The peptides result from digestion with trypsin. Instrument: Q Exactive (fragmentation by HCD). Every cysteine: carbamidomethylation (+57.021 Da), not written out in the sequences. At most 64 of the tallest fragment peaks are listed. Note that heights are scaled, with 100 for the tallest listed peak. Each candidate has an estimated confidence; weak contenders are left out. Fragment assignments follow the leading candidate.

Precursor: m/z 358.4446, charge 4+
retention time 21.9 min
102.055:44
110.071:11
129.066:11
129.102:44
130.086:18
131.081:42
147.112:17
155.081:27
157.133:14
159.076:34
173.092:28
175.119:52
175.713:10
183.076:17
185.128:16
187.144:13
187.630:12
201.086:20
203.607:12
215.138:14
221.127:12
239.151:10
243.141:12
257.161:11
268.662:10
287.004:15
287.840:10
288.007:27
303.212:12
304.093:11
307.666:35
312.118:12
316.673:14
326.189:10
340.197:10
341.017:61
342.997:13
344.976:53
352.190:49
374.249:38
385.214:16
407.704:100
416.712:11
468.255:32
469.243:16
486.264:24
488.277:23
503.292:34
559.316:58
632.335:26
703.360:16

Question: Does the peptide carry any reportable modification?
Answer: Negative.

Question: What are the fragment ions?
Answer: imm E 102.06; int EA-CO 173.09; y1 175.12; int EA-H2O 183.08; int TL-CO 187.14; y3²⁺ 187.63; int EA 201.09; int TL 215.14; b2-H2O 239.15; y4-H2O²⁺ 243.14; b2 257.16; y2 303.21; y5-H2O²⁺ 307.67; y5²⁺ 316.67; y6²⁺ 352.19; y3 374.25; b3 385.21; y7-H2O²⁺ 407.70; y7²⁺ 416.71; b4-H2O 468.26; b4-NH3 469.24; b4 486.26; y4 503.29; y5 632.34; y6 703.36

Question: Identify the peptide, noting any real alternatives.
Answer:
1. KQQTLEAEEAKR, probability 99%

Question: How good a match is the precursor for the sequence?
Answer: Calculation gives m/z 358.4454, hence an error of -2.2 ppm.